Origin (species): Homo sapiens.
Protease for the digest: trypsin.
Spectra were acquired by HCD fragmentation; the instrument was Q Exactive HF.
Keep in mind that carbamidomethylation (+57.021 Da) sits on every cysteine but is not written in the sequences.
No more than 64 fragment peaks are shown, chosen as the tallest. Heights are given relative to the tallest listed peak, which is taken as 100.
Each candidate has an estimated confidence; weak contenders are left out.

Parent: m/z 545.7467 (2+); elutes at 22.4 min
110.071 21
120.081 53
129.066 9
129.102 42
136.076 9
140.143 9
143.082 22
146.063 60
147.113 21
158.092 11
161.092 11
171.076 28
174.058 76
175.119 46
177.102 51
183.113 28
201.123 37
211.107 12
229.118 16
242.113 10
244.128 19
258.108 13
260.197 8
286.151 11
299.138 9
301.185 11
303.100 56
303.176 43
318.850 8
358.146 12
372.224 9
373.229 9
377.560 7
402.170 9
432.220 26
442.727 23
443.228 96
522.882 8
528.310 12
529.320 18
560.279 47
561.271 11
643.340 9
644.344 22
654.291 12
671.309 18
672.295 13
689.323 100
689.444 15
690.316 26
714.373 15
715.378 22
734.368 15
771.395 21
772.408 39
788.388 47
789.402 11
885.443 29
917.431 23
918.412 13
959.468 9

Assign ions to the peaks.
146.06 a1
158.09 y1-NH3
174.06 b1
175.12 y1
286.15 y2-NH3
303.10 b2
303.18 y2
402.17 b3
432.22 y3
560.28 y4
671.31 y5-H2O
672.30 y5-NH3
689.32 y5
788.39 y6
917.43 y7

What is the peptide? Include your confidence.
(+42.01)-MEVEQEQR - very high